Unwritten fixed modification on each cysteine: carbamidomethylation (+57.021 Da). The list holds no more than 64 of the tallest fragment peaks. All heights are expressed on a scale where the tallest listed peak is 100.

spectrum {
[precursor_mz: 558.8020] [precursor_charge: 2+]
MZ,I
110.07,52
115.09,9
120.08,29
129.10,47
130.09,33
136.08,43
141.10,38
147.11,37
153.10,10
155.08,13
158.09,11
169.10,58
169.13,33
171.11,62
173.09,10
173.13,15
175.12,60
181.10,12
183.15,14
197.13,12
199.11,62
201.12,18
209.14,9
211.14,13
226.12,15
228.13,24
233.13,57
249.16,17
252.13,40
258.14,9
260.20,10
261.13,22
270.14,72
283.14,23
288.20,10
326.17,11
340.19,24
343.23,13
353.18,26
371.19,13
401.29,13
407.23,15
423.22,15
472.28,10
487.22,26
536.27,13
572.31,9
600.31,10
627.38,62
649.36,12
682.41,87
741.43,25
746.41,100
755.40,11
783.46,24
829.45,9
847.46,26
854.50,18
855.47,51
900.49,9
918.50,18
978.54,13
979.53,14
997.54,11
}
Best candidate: TPATPLEM[+15.9949]IK
How sure: 99%
Modified residues: oxidation on M8 | Molecular formula: C49H85N11O16S | Calculated mass: 1115.5896 Da | Precursor mass error: -0.2 ppm | Intensity explained: 50% | Protein: Complex I assembly factor ACAD9, mitochondrial (LOC118278532, A0A9R0DHK0) | Position in protein: 272-281 | Organism: Spodoptera frugiperda | Neutral mass: 1115.589 Da | Stretches of unproven order: T1-P2
Peaks accounted for: 746.41: y6, 682.41: y6-CH4SO, 270.14: b3, 171.11: a2, 199.11: b2, 129.10: y1-H2O, 252.13: b3-H2O, 147.11: y1, 130.09: y1-NH3, 353.18: b4-H2O, 847.46: y7, 487.22: int. PLEM[+15.9949], 340.19: int. PLE, 783.46: y7-CH4SO, 918.50: y8, 854.50: y8-CH4SO, 407.23: y3, 371.19: b4, 343.23: y3-CH4SO, 536.27: y4, 181.10: b2-H2O, 649.36: y5, 997.54: y9-H2O, 600.31: int. PLEM[+15.9949]I, 472.28: y4-CH4SO, 260.20: y2, 829.45: y7-H2O, 900.49: y8-H2O

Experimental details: The study covers Spodoptera frugiperda and Trichoplusia ni. Recorded for this sample: strain: Sf21; material: cells; extract: tryptic peptides, high pH reversed-phase prefractionated; method: MaxQuant Andromeda peak list, HCD FTMS. Digestion protease: trypsin. Note that fragments of known charge are reported as if singly charged.